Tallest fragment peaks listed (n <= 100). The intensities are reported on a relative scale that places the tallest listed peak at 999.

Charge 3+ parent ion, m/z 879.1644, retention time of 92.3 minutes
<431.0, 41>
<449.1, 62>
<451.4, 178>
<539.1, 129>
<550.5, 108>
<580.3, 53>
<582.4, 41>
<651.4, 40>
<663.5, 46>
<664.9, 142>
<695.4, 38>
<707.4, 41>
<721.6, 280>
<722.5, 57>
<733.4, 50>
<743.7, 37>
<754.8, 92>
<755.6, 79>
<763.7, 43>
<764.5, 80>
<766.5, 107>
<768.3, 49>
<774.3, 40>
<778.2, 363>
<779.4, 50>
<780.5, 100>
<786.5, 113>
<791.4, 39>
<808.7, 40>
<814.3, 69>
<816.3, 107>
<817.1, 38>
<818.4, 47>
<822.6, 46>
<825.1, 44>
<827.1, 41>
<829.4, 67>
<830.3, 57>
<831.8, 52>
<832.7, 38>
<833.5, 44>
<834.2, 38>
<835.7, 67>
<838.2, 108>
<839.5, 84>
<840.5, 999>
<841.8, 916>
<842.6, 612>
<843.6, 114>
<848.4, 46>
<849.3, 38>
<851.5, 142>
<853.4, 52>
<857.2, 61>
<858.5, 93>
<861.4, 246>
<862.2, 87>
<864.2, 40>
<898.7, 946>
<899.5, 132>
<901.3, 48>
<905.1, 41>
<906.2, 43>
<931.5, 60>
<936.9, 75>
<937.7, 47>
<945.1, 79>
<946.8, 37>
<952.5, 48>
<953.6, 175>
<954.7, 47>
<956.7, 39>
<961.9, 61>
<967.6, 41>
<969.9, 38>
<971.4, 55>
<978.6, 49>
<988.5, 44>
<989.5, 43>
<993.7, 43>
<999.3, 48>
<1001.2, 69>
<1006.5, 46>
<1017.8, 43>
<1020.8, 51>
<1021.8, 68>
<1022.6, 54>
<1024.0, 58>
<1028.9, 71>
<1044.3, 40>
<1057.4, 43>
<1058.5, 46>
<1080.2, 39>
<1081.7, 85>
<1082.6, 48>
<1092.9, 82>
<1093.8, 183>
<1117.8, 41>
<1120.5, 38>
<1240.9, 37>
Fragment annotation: 451.4 -> y1; 580.3 -> y2; 840.5 -> y4; 953.6 -> y5; 1081.7 -> y6; 550.5 -> b2; 664.9 -> b10²⁺; 721.6 -> b11²⁺; 778.2 -> b12²⁺; 841.8 -> b13²⁺; 898.7 -> b14²⁺; 954.7 -> y5 isotope
Suggested sequence: (+304.21)-NMGAHSVVLDLLQIPYEK(+304.21)
ID confidence: almost certain
Modifications: a TMTpro tag on the N-terminus and a TMTpro tag on K18; Monoisotopic mass: 2634.4700 Da; Explained intensity: 42%; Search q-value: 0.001; Species: Homo sapiens; Precursor neutral mass: 2634.471 Da; Order not fixed by the main ion series: N1-M2, G3-D10, P15-Y16

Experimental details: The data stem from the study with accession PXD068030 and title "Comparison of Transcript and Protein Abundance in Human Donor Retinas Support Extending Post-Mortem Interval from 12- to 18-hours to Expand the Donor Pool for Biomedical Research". The sample was obtained from Homo sapiens. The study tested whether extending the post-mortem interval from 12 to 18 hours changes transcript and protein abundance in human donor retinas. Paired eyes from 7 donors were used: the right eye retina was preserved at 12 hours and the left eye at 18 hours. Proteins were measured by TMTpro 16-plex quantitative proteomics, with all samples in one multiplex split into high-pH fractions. Experimental condition: material: retina (macular punch inferior to fovea); mixed in multiplex: post-mortem interval 12 h and 18 h, 7 donors; fraction: high pH fraction 34% acetonitrile. Proteolysis: trypsin. For these measurements the instrument was Orbitrap Eclipse and fragmentation was done by CID. Fragments were measured at unit resolution, so match them within 0.5 m/z.